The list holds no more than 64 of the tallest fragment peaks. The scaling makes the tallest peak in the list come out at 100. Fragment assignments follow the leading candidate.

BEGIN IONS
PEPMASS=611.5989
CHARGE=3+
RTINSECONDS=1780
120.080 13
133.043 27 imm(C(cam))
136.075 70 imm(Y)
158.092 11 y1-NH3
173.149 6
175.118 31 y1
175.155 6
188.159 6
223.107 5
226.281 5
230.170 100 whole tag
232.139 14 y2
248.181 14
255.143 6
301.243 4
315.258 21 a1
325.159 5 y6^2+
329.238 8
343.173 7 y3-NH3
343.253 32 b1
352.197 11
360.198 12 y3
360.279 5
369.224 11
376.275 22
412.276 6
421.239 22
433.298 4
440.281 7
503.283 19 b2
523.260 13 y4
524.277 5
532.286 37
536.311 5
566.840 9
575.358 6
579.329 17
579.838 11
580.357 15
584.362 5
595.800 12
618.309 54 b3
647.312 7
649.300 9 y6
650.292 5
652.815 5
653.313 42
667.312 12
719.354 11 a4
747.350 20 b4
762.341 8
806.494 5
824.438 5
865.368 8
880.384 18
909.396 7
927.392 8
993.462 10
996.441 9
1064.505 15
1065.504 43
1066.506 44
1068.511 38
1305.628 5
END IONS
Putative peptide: [TMT6plex]-IC[Carbamidomethyl]DEC[Carbamidomethyl]NYGS[Dehydrated]YQGR
Match confidence: very weak, 35%
Other candidates: [TMT6plex]-IC[Carbamidomethyl]DE[Dehydrated]C[Carbamidomethyl]NYGSYQGR [very weak, 15%]; another sequence or form [weak, 50%]
Observed mass: 1831.775 Da

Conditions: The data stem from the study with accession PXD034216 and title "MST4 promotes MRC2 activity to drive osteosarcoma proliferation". Species sampled: Homo sapiens. Conditions of this sample: strain: SaOS-2; material: osteosarcoma cells; tmt mix: MST4 overexpression and empty vector control, three replicates each. For digestion, trypsin was used. Acquisition details: instrument Orbitrap Fusion, fragmentation HCD.